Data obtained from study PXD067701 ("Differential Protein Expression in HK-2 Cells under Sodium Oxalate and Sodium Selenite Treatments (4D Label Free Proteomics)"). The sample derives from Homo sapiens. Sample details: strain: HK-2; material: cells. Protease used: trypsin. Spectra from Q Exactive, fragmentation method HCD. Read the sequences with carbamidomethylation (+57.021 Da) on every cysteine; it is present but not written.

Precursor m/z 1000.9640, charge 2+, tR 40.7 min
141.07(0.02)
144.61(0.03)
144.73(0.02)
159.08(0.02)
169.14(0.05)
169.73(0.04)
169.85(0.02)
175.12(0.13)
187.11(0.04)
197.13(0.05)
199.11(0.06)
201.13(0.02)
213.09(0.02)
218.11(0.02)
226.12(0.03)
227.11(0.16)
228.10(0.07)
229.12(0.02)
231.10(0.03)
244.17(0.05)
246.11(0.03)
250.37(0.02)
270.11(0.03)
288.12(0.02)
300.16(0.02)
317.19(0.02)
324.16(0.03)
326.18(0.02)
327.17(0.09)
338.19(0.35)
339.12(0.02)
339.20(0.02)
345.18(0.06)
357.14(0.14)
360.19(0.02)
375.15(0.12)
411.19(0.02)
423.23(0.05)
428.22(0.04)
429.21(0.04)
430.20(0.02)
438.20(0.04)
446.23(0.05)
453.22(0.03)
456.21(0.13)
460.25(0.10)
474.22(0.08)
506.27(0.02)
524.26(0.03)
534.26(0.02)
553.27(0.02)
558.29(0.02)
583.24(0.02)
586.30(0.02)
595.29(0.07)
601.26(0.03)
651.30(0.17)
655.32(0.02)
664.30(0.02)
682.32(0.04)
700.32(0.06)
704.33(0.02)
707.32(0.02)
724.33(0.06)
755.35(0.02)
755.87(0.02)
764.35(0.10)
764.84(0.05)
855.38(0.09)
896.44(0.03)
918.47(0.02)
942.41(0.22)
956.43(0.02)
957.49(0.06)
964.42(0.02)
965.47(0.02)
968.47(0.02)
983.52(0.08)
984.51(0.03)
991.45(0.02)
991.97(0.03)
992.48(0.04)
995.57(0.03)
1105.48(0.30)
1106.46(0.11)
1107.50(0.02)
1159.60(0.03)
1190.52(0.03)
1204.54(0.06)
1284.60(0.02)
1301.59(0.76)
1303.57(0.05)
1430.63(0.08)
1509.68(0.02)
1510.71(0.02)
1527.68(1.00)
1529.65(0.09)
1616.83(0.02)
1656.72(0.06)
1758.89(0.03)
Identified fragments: 175.12 is y1 +R, 338.19 is y2 +Y, 453.22 is y3 +D, 524.26 is y4 +A, 595.29 is y5 +A, 724.33 is y6 +E, 855.38 is y7 +M, 942.41 is y8 +S, 1105.48 is y9 +Y, 1204.54 is y10 +V, 1301.59 is y11 +P, 651.30 is y11++, 1430.63 is y12 +E, 1527.68 is y13 +P, 764.35 is y13++, 1656.72 is y14 +E, 187.11 is b2 +VS, 345.18 is b4 +GT, 474.22 is b5 +E, 700.32 is b7 +PE, 896.44 is b9 +PV, 707.32 is y6-NH3, 1509.68 is y13-H2O, 755.35 is y13-H2O++, 226.12 is b3-H2O, 327.17 is b4-H2O, 456.21 is b5-H2O, 553.27 is b6-H2O, 682.32 is b7-H2O, 317.19 is a4, 446.23 is a5, 991.97 is p-H2O++, 141.07 is int. GT-H2O, 159.08 is int. GT, 169.14 is int. PV-CO, 197.13 is int. PV, 199.11 is int. EP-CO, 213.09 is int. TE-H2O, 227.11 is int. EP, 228.10 is int. SGT-H2O, 231.10 is int. TE, 246.11 is int. SGT, 270.11 is int. GTE-H2O, 288.12 is int. GTE, 324.16 is int. PEP, 326.18 is int. EPV, 360.19 is int. PVY, 375.15 is int. SGTE
Shortlist:
#1 VSGTEPEPVYSMEAADYR, confident
Calculated mass: 1999.8833 Da
Precursor error: +15.0 ppm
Bonds covered: 15 of 17
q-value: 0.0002
Protein: Src substrate cortactin (CTTN, Q14247)
Position in protein: 437-454
Taxon: Homo sapiens
Cleavage: one end was not made by the enzyme
Residues whose order the peaks leave open: V1-S2, G3-T4